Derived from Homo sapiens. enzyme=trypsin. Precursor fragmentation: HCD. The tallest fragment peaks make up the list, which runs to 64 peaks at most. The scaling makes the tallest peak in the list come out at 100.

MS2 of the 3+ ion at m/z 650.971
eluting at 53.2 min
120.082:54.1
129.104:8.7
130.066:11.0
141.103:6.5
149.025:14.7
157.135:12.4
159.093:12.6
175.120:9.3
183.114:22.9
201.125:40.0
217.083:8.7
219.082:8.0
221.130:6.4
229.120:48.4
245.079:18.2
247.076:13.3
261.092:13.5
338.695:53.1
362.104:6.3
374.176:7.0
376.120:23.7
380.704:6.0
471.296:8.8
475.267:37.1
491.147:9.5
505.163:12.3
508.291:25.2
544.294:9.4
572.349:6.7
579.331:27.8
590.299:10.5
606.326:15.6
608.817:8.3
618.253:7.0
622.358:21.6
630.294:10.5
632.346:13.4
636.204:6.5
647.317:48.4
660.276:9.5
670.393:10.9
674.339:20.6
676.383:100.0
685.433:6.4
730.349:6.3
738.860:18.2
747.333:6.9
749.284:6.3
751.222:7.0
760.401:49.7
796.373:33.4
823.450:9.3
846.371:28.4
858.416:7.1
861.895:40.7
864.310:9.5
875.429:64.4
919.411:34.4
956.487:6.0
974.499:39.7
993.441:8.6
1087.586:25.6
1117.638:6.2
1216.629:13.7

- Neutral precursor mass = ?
  It is 1949.891 Da, since (m/z − 1.00728) × 3 gives that value.

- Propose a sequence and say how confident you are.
  LDMDEMELVDLGDGRDK
How sure: 99%

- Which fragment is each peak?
  129.104 (y1-H2O), 201.125 (a2), 217.083 (internal DE-CO), 219.082 (internal DM-CO), 229.120 (b2), 245.079 (internal DE), 247.076 (internal DM), 261.092 (internal EM), 362.104 (internal DMD), 374.176 (internal MEL), 376.120 (internal MDE), 380.704 (y7++), 475.267 (y4), 491.147 (internal DMDE), 505.163 (internal DEME), 544.294 (y10++), 590.299 (y5), 608.817 (y11++), 630.294 (y6-NH3), 647.317 (y6), 674.339 (y12++), 730.349 (y13-NH3++), 738.860 (y13++), 760.401 (y7), 796.373 (y14++), 861.895 (y15++), 875.429 (y8), 919.411 (y16++), 956.487 (y9-H2O), 974.499 (y9), 1087.586 (y10), 1216.629 (y11)
Further peaks fit a co-eluting peptide: AIDGFLLTPVQK (2+, m/z 651.38): 471.296 (y4), 572.349 (y5), 685.433 (y6), 1117.638 (y10)